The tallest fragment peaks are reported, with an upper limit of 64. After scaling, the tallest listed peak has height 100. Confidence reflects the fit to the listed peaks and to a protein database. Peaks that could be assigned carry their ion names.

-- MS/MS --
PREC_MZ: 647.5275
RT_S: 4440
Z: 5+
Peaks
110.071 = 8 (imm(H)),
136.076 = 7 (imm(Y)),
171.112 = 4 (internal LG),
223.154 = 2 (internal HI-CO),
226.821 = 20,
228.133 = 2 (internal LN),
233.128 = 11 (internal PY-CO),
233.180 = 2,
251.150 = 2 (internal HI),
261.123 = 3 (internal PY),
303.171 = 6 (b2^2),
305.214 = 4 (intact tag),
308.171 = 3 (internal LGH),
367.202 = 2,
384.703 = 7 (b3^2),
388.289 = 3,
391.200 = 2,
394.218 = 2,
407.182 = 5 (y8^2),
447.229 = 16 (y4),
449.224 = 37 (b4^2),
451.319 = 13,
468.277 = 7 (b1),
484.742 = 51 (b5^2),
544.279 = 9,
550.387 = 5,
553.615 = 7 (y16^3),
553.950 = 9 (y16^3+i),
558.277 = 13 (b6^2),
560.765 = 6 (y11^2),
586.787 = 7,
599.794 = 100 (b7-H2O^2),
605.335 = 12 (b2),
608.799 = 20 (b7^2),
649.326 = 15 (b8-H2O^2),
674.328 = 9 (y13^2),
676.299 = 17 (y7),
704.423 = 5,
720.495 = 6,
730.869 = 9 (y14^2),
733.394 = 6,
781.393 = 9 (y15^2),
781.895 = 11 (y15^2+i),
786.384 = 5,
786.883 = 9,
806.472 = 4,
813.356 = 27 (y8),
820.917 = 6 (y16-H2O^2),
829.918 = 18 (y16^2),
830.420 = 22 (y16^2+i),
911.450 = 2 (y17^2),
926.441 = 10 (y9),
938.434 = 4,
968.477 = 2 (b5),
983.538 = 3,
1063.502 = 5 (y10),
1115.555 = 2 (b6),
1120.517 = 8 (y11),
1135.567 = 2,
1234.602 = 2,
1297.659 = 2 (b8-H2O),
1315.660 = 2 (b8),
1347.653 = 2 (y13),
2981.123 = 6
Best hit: [TMTpro]-YHYEAFTVPYPTLNLGHIHGGDASNR 99%
Modifications: a TMTpro tag on the N-terminus
Chemical formula: C141[13C]7H214N38[15N]2O42
Matched intensity: 82%
Precursor neutral mass: 3232.601 Da
Stretches of unproven order: N14-L15, G20-D22, A23-R26

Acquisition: Protease for the digest: trypsin. Which instrument? Orbitrap Fusion Lumos.